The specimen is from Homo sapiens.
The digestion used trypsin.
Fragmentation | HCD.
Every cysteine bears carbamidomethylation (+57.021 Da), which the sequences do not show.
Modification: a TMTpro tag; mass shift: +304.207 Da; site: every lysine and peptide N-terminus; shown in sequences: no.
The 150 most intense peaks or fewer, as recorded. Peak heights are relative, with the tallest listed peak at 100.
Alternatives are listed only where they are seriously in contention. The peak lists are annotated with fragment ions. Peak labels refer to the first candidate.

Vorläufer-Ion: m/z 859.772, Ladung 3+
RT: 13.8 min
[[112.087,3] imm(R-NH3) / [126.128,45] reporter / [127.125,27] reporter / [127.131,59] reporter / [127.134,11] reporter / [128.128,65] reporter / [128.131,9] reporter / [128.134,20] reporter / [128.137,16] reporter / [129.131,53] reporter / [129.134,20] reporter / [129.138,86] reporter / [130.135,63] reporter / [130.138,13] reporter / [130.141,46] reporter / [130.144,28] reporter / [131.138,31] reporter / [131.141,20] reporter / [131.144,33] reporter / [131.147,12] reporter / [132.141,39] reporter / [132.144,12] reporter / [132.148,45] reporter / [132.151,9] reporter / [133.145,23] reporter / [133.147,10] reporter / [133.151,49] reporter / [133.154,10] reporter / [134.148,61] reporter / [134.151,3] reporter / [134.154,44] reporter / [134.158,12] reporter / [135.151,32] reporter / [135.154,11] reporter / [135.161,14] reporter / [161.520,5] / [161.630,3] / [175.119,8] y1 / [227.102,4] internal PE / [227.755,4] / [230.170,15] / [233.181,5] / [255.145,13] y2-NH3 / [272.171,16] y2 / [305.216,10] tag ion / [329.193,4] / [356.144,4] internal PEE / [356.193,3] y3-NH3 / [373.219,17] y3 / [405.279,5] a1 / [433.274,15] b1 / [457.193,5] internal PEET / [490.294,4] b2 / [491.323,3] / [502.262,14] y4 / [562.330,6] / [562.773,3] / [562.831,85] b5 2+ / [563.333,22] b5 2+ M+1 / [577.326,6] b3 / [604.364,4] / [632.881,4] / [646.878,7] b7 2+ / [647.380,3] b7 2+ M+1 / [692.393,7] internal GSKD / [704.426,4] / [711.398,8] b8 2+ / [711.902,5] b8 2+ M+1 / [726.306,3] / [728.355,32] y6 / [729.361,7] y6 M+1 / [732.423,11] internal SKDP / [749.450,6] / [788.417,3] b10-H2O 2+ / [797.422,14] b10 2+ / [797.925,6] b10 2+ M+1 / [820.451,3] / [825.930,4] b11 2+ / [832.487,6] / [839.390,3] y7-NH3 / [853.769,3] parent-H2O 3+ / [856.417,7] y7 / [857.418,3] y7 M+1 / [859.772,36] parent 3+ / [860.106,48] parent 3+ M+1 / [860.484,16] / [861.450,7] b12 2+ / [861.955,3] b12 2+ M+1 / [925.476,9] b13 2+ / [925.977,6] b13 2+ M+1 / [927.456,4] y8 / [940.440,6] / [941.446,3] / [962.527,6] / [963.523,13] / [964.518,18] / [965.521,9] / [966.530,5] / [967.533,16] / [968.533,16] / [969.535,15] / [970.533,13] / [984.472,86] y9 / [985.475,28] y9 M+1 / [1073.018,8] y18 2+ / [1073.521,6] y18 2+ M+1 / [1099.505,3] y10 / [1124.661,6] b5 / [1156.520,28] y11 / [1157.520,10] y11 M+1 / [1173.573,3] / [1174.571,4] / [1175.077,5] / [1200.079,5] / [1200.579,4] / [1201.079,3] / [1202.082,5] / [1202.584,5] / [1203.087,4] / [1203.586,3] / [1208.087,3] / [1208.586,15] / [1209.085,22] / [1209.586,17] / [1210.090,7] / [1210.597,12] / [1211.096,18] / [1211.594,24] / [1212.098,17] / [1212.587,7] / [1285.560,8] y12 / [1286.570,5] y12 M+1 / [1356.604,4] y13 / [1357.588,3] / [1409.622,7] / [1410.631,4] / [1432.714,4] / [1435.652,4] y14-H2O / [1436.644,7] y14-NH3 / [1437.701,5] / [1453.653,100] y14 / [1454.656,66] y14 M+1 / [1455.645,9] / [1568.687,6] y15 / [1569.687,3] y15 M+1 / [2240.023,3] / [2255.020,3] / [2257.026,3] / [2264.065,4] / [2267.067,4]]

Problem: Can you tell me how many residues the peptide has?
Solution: Length: 19 residues.

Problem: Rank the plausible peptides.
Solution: QGSKDPAEGDGAQPEETPR [0.99]

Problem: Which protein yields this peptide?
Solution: Neutral alpha-glucosidase AB (GANAB, Q14697), residues 188 to 206.

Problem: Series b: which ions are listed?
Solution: b1, b2, b3, b5, b7, b8, b10, b11, b12 and b13.

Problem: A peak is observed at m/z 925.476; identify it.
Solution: m/z 925.476 represents b13 2+, namely the first 13 residues (QGSKDPAEGDGAQ), charge 2+.